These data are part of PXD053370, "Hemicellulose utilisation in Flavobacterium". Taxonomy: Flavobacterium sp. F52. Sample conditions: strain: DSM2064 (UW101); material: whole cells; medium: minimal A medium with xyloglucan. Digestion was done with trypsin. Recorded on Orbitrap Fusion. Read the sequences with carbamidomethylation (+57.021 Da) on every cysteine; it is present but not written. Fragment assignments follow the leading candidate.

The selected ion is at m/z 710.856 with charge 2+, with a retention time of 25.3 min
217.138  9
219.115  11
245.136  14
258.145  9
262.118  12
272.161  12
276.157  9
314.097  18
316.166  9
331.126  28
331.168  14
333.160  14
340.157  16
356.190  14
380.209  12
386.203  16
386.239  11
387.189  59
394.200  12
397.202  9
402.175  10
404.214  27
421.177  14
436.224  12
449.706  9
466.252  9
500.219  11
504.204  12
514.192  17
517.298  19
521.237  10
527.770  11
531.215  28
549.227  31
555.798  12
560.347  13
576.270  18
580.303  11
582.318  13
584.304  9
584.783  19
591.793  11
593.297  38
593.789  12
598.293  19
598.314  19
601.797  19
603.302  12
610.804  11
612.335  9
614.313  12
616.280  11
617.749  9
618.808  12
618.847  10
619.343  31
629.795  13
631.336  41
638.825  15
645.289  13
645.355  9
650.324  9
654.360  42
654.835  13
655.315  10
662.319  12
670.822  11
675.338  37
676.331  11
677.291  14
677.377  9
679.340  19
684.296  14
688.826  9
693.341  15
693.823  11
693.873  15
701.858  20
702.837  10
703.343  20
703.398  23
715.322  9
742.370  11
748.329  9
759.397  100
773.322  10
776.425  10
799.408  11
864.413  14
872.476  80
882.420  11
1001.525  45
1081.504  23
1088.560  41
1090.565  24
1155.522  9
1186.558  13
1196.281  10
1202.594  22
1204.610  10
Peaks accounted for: 276.157 is y(2) +EK, 404.214 is y(3) +Q, 517.298 is y(4) +I, 631.336 is y(5) +N, 759.397 is y(6) +Q, 380.209 is y(6)(2+), 872.476 is y(7) +L, 1001.525 is y(8) +E, 1088.560 is y(9) +S, 1202.594 is y(10) +N, 601.797 is y(10)(2+), 675.338 is y(11)(2+) +F, 219.115 is b(2) +AF, 333.160 is b(3) +N, 549.227 is b(5) +SE, 662.319 is b(6) +L, 258.145 is y(2)-H2O, 386.203 is y(3)-H2O, 387.189 is y(3)-NH3, 614.313 is y(5)-NH3, 742.370 is y(6)-NH3, 593.297 is y(10)-NH3(2+), 402.175 is b(4)-H2O, 531.215 is b(5)-H2O, 645.289 is b(6)-NH3, 521.237 is a(5), 701.858 is p-H2O(2+), 262.118 is internal-FN, 331.126 is internal-NSE, 356.190 is internal-LQN
Proposed peptides:
* AFNSELQNIQEK: 99%
PTMs: none | Molecular formula: C61H97N17O22 | Theoretical neutral mass: 1419.6994 Da | Residues the ladder does not order: E11-K12